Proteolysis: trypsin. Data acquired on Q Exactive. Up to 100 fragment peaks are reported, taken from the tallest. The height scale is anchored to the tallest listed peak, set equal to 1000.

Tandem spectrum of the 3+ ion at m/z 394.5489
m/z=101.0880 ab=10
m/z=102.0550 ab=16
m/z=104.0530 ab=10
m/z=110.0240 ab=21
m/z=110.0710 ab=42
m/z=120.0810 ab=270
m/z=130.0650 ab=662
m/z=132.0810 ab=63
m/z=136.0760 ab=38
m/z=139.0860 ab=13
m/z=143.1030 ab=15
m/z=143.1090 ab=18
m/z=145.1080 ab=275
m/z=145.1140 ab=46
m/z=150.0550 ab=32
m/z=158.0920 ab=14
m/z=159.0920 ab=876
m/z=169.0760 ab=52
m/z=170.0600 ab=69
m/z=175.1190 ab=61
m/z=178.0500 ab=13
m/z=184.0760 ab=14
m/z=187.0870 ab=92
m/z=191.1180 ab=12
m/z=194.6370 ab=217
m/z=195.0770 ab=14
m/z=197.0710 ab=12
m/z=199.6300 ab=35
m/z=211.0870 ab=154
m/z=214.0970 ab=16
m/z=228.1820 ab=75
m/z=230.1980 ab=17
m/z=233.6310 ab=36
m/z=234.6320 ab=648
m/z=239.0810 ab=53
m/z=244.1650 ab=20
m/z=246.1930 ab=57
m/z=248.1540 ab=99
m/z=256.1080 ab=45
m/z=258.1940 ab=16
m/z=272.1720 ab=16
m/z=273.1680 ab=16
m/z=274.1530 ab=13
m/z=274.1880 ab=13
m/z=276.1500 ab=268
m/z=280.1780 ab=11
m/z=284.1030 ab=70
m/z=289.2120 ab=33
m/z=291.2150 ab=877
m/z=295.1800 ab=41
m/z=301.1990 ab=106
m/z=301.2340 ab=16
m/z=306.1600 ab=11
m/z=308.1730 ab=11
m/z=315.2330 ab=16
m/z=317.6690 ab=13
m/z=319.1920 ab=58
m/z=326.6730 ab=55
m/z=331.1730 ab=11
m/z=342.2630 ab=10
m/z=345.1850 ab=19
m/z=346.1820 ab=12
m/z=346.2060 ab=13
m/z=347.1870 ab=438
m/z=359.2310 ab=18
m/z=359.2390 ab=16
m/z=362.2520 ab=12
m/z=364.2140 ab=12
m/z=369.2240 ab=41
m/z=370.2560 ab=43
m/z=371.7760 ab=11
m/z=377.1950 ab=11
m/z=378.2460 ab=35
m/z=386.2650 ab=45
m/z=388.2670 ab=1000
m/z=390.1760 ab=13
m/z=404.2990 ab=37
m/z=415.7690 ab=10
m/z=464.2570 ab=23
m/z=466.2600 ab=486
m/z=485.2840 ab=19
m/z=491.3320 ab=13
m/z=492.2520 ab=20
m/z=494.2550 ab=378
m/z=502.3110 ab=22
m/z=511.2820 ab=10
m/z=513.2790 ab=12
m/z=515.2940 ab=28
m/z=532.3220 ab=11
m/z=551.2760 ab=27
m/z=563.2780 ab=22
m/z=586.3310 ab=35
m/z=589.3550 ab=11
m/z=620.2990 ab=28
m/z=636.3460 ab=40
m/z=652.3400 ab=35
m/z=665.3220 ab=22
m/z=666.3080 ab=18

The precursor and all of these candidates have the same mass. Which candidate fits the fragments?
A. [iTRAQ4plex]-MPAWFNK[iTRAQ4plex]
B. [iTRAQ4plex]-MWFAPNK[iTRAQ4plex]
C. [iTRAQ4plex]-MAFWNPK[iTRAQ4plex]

Select C ([iTRAQ4plex]-MAFWNPK[iTRAQ4plex]).

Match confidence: probable, 95%
Peak annotations: 104.0530 = imm(M), 120.0810 = imm(F), 145.1080 = intact tag, 159.0920 = imm(W), 194.6370 = y2 2+, 248.1540 = a1, 274.1880 = y1-NH3, 276.1500 = b1, 291.2150 = y1, 319.1920 = a2, 347.1870 = b2, 370.2560 = y2-H2O, 388.2670 = y2, 466.2600 = a3, 485.2840 = y3-NH3, 494.2550 = b3, 502.3110 = y3